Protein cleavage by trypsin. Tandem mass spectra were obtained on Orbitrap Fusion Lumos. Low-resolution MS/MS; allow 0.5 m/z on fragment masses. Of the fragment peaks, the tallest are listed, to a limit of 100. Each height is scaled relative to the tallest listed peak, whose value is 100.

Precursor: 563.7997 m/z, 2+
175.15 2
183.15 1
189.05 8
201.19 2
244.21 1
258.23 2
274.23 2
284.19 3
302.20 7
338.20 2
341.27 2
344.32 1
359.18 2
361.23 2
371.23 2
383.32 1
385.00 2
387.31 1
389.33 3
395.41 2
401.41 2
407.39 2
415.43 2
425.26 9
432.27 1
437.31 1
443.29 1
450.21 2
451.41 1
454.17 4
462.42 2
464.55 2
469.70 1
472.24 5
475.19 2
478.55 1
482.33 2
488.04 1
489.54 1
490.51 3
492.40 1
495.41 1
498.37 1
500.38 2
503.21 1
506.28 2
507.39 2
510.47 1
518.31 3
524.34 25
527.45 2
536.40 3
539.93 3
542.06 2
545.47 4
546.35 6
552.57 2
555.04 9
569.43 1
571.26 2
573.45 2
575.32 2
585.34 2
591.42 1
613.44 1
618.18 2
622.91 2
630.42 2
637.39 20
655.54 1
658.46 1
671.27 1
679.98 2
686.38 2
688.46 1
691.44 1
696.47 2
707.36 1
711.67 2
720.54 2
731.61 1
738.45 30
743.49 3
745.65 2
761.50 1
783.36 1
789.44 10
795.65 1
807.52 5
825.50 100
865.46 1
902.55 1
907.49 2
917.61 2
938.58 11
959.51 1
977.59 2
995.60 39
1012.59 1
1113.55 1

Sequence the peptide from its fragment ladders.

Charge 2+ and m/z 563.7997 put the neutral mass of the precursor at 1125.585 Da.

The y ions, taken from the C-terminus, build up from water plus a proton (19.018):
y ion 425.26: +406.24 = a gap that this step does not resolve
y ion 524.34: +99.08 = V
y ion 637.39: +113.05 = L/I
y ion 738.45: +101.06 = T
y ion 825.50: +87.05 = S
y ion 938.58: +113.08 = L/I
y ion 995.60: +57.02 = G
The last y ion falls 130.99 short of MH+, which corresponds to M

b ladder (N-terminus first), start = proton (1.007):
b2 189.05: +188.04 = possibly G + M, or S + T (order not shown)
b3 302.20: +113.15 = L/I
b4 389.33: +87.13 = S
b ion 789.44: +400.11 = a gap that this step does not resolve
The last b ion falls 319.14 short of MH+ minus water, which corresponds to possibly R + Y (order not shown)

Across the two ladders, b 789.44 to the complement of y 425.26: 87.10 = S

Result: MGLSTLVS[319.14 Da], incomplete where a mass is shown. L is written for L/I.

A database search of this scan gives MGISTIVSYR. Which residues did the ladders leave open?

- YR: calculated 319.164, observed 319.14
Its calculated mass is 1125.585 Da, and the precursor gives 1125.585.

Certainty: near certain, 99%
Fragment annotation: 425.26 = y3; 524.34 = y4; 637.39 = y5; 738.45 = y6; 825.50 = y7; 938.58 = y8; 995.60 = y9; 189.05 = b2; 302.20 = b3; 389.33 = b4; 789.44 = b8; 506.28 = y4-H2O; 807.52 = y7-H2O; 284.19 = b3-H2O; 371.23 = b4-H2O; 472.24 = b5-H2O; 585.34 = b6-H2O; 274.23 = a3; 361.23 = a4; 575.32 = a6; 555.04 = precursor-H2O++